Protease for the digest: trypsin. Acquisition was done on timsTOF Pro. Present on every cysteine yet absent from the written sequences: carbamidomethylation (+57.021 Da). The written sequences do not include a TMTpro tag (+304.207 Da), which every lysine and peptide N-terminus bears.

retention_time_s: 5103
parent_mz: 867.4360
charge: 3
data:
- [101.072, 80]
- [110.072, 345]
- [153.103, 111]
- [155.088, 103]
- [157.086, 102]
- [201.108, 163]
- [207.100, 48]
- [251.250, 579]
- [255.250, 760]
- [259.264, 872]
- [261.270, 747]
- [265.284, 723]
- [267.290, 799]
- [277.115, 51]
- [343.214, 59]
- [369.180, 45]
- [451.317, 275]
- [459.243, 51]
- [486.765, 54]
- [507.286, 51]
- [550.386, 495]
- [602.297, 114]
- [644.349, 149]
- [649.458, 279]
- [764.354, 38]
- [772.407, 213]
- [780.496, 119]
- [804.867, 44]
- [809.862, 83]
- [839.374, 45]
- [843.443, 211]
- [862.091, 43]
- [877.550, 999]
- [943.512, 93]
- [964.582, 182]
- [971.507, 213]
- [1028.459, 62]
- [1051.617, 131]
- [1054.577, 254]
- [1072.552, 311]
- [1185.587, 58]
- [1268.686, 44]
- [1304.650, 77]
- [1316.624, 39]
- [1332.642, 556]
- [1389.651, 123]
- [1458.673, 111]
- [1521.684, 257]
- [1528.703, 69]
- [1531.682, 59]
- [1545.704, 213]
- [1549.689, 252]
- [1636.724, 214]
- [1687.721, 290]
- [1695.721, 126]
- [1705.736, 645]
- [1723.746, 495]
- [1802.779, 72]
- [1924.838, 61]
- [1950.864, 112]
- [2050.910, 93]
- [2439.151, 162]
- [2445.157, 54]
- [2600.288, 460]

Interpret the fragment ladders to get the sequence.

The precursor ion (m/z 867.4360, charge 3+) has a neutral mass of 2599.286 Da.

From the C-terminus, the y series, with water plus one proton (19.018) as its origin:
y1 451.317: +432.299 = K(+304.21)
y2 550.386: +99.069 = V
y3 649.458: +99.072 = V
y4 780.496: +131.038 = M
y5 877.550: +97.054 = P
y6 964.582: +87.032 = S
y7 1051.617: +87.035 = S
Delta mass, final y ion to intact peptide (MH+): 1548.68 = residues left unassigned

The b series goes from the N-terminus, and its starting value is a proton (1.007):
b2 507.286: +506.279 = tentatively A + M, or D + S, after taking off the terminal +304.21, order unknown
b3 644.349: +137.063 = H
b4 772.407: +128.058 = Q
b5 843.443: +71.036 = A
b6 971.507: +128.064 = Q
b7 1072.552: +101.045 = T
b9 1332.642: +260.090 = tentatively E + M, order unknown
b10 1389.651: +57.009 = G
b11 1549.689: +160.038 = C(+57.02)
b12 1636.724: +87.035 = S
b13 1723.746: +87.022 = S
b(n) 2050.910: +327.164 = residues left unassigned
Gap between the last b ion and the whole peptide (MH+, less water): 531.37 = tentatively K(+304.21) + V, order unknown

Together the steps give <gap 506.279>HQAQT<gap 260.090>GCSSPMVVK, with each open stretch written as its mass.

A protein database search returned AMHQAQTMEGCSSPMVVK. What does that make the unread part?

(tmtpro)-AM accounts for the 506.279 gap (calc. 506.285).
ME accounts for the 260.090 gap (calc. 260.083).
Whole peptide: calculated 2599.288 Da, measured 2599.286.

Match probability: 0.99
Labelled peaks: 101.072 [imm Q]; 110.072 [imm H]; 451.317 [y1]; 507.286 [b2]; 550.386 [y2]; 602.297 [b8²⁺]; 644.349 [b3]; 649.458 [y3]; 772.407 [b4]; 780.496 [y4]; 809.862 [b12-H2O²⁺]; 843.443 [b5]; 877.550 [y5]; 943.512 [a6]; 964.582 [y6]; 971.507 [b6]; 1051.617 [y7]; 1072.552 [b7]; 1185.587 [b8-H2O]; 1332.642 [b9]; 1389.651 [b10]; 1521.684 [a11]; 1531.682 [b11-H2O]; 1549.689 [b11]; 1636.724 [b12]; 1705.736 [b13-H2O]; 1723.746 [b13]; 1802.779 [b14-H2O]; 2050.910 [b16]; 2600.288 [prec]